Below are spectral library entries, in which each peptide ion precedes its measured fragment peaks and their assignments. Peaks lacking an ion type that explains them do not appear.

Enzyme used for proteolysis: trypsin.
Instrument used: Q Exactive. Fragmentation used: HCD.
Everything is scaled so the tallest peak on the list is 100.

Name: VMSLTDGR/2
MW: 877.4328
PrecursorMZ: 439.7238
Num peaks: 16
72.08 55 V immonium
74.06 8 T immonium
86.10 100 L/I immonium
104.05 8 M immonium
173.13 9 int. SL-CO
175.12 21 y1
183.11 12 int. SL-H2O
201.12 12 int. SL
203.12 38 a2
231.11 10 b2
232.14 16 y2
274.10 7 int. TDG
315.66 6 y6-H2O²⁺
448.22 6 y4
561.30 7 y5
648.33 40 y6
Certainty: secure

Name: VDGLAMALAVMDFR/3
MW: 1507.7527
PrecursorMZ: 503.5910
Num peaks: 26
104.05 11 M immonium
120.08 19 F immonium
143.12 18 int. GL-CO
157.13 8 int. LA-CO
171.11 14 int. GL
175.12 19 y1
185.13 8 int. LA
187.11 7 a2
203.08 6 int. AM
215.10 6 b2
242.15 10 int. GLA
272.12 6 b3
286.14 10 int. DGL
305.16 5 y2-NH3
322.19 100 y2
357.18 15 int. DGLA
437.21 23 y3
456.25 5 b5
568.25 58 y4
587.28 8 b6
658.32 19 b7
667.32 51 y5
738.36 57 y6
771.40 6 b8
851.44 14 y7
922.48 10 y8
Certainty: secure

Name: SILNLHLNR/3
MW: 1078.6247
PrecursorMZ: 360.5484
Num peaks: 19
86.10 100 L/I immonium
87.06 8 N immonium
110.07 13 H immonium
173.13 79 a2
175.12 26 y1
183.11 5 b2-H2O
200.14 6 int. LN-CO
201.12 14 b2
228.13 17 int. LN
270.16 14 y4²⁺
289.16 5 y2
326.70 10 y5²⁺
383.72 12 y6²⁺
402.25 13 y3
431.75 5 y7-NH3²⁺
440.26 24 y7²⁺
539.30 17 y4
652.39 9 y5
766.43 5 y6
Certainty: secure

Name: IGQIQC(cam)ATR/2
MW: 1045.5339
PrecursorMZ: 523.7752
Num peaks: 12
74.06 7 T immonium
84.04 11 Q-NH3 immonium
86.10 100 L/I immonium
101.07 31 Q immonium
171.11 8 b2
175.12 20 y1
299.17 24 b3
429.71 8 y7-H2O²⁺
507.23 19 y4
635.29 24 y5
748.38 21 y6
933.45 18 y8
Certainty: secure